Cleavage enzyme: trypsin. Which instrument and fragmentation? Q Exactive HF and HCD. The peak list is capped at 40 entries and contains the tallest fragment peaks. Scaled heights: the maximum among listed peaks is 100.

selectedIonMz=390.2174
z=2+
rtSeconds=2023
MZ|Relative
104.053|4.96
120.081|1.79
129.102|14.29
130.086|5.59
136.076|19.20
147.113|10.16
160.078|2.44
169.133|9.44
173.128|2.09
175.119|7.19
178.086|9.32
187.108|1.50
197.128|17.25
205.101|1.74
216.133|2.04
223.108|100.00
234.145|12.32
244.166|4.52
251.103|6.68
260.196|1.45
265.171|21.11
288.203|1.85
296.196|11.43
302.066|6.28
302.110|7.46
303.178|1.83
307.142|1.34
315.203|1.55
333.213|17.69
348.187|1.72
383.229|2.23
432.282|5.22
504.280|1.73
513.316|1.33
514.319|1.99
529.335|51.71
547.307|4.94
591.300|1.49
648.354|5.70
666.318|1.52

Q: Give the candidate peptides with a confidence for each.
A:
1. SYPVVSK | high

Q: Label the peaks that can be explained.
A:
ion	m/z
y(1)-H2O	129.102
y(1)-NH3	130.086
imm. Y	136.076
y(1)	147.113
internal PV-CO	169.133
internal VS	187.108
internal PV	197.128
y(2)-H2O	216.133
a(2)	223.108
y(2)	234.145
b(2)	251.103
y(5)^2	265.171
internal PVV	296.196
y(3)-H2O	315.203
y(3)	333.213
internal PVVS	383.229
y(4)	432.282
y(5)	529.335

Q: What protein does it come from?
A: Glycosyl transferase (BSQ49_04035, A0A3S6QN93, Liquorilactobacillus hordei), residues 166 to 172.

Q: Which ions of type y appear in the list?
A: y1, y2, y3, y4 and y5.

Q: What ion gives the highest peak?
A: Peak m/z 223.108 -> a(2): the first 2 residues (SY), charge 1+, minus CO.